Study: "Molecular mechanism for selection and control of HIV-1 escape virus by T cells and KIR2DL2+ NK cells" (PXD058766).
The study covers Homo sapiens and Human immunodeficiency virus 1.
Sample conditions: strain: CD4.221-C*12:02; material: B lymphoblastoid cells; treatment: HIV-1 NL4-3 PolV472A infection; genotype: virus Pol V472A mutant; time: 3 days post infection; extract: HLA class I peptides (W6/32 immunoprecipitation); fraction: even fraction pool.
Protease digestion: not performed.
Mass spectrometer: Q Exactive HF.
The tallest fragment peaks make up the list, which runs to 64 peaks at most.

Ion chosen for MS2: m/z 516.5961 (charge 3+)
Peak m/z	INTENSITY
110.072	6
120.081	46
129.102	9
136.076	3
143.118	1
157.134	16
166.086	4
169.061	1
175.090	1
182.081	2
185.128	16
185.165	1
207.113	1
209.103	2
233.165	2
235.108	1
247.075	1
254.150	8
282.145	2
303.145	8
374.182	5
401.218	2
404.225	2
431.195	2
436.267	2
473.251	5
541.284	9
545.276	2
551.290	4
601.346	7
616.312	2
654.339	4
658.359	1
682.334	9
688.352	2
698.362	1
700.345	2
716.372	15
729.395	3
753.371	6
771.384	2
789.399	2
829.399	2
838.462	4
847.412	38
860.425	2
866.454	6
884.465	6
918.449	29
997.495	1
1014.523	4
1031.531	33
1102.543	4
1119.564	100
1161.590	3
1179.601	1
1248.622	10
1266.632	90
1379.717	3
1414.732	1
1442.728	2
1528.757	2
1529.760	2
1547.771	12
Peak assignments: 110.072 (imm H), 120.081 (imm F), 169.061 (b(2)), 207.113 (int(FS-CO)), 235.108 (int(FS)), 254.150 (a(3)), 282.145 (b(3)), 404.225 (y(4)), 473.251 (y(8)^2+), 541.284 (y(5)), 688.352 (y(6)), 771.384 (y(7)-H2O), 789.399 (y(7)), 860.425 (b(8)), 1014.523 (y(9)-H2O), 1102.543 (y(10)-NH3), 1119.564 (y(10)), 1248.622 (y(11)-H2O), 1266.632 (y(11)), 1379.717 (y(12)), 1414.732 (a(13)), 1442.728 (b(13)), 1547.771 (precursor)
Best match: [Gln->pyro-Glu]-QGIFSSRTFHRAAS
Estimated confidence: very strong
Monoisotopic mass: 1546.7641 Da
Bonds covered: 9 of 13
Organism: Homo sapiens
Precursor neutral mass: 1546.766 Da
Order taken from the database: Q1-G2, R11-A13